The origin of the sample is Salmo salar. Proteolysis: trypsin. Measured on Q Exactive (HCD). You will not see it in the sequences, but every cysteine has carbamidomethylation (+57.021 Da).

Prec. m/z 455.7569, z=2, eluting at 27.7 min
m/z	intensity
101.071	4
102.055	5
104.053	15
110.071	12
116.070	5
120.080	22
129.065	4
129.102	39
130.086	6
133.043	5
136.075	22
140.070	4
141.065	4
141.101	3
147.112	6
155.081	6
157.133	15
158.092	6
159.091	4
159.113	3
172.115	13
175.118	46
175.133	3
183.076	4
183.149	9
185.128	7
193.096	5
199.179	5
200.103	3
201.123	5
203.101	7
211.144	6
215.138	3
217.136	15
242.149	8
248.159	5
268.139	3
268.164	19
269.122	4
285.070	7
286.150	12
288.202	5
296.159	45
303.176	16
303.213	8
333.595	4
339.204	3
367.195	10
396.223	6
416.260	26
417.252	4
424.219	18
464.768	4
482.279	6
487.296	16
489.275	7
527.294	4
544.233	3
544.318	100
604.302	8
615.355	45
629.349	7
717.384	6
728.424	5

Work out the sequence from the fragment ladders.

The 2+ precursor at m/z 455.7569 corresponds to a neutral mass of 909.499 Da.

Here is the y series, read from the C-terminus and starting from water plus a proton (19.018):
y1 175.118: +156.100 = R
y2 303.176: +128.058 = Q
y3 416.260: +113.084 = L/I
y4 487.296: +71.036 = A
y5 544.318: +57.022 = G
y6 615.355: +71.037 = A
Gap from the last y ion to MH+: 295.15 = a gap of unknown composition

b series, read from the N-terminus, starting from a proton (1.007):
b 183.076: +182.069 = a gap of unknown composition
b 296.159: +113.083 = L/I
b 367.195: +71.036 = A
b 424.219: +57.024 = G

Reading, N- to C-terminus: <182.069>LAGALQR (unresolved stretches are given as masses). Mass does not tell L from I, so L stands for either.

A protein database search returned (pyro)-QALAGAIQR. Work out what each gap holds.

182.069: (pyro)-QA, 182.069 by calculation
Whole peptide: calculated 909.503 Da, measured 909.499.

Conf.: near certain
Peak identities:
| m/z | ion |
|---|---|
| 175.118 | y1 |
| 303.176 | y2 |
| 416.260 | y3 |
| 487.296 | y4 |
| 544.318 | y5 |
| 615.355 | y6 |
| 183.076 | b2 |
| 296.159 | b3 |
| 367.195 | b4 |
| 424.219 | b5 |
| 158.092 | y1-NH3 |
| 286.150 | y2-NH3 |
| 527.294 | y5-NH3 |
| 155.081 | a2 |
| 268.164 | a3 |
| 339.204 | a4 |
| 396.223 | a5 |
| 129.065 | AG internal |
| 157.133 | AL-CO internal |
| 185.128 | AL internal |
| 200.103 | AGA internal |
| 242.149 | IQ internal |
| 101.071 | Imm-Q |